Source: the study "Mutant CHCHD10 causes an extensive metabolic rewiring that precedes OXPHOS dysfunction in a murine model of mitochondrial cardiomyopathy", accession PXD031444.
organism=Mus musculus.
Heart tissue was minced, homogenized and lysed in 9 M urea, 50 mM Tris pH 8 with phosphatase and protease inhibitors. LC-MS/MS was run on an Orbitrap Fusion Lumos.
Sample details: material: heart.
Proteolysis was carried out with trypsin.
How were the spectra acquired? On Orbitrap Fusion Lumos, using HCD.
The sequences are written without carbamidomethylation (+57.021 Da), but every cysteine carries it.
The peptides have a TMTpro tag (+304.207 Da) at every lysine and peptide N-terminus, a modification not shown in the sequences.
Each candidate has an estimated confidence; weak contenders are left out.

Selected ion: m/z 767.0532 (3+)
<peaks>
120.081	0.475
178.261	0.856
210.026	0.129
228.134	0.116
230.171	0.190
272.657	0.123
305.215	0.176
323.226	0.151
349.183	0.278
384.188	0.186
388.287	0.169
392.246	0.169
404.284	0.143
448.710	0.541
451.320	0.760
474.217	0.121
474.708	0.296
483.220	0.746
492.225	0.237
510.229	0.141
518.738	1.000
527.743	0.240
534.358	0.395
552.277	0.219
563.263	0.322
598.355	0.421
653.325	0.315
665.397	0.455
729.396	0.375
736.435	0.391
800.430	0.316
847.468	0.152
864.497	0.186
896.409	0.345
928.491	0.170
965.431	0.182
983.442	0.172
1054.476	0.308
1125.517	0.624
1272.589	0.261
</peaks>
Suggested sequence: SCTNESAAFVQAMM(ox)K
Reliability: firm, 98%
Modifications: oxidation on M14 | Monoisotopic mass: 2298.1304 Da | Error: +3.2 ppm | Backbone bonds with an ion: 13 of 14 | Organism: Mus musculus | Order taken from the database: N4-E5
Peak labels:
* 120.081 = imm. F
* 305.215 = intact tag
* 392.246 = b1
* 451.320 = y1
* 534.358 = y2-CH4SO
* 552.277 = b2
* 598.355 = y2
* 653.325 = b3
* 665.397 = y3-CH4SO
* 729.396 = y3
* 736.435 = y4-CH4SO
* 800.430 = y4
* 864.497 = y5-CH4SO
* 896.409 = b5
* 928.491 = y5
* 965.431 = b6-H2O
* 983.442 = b6
* 1054.476 = b7
* 1125.517 = b8
* 1272.589 = b9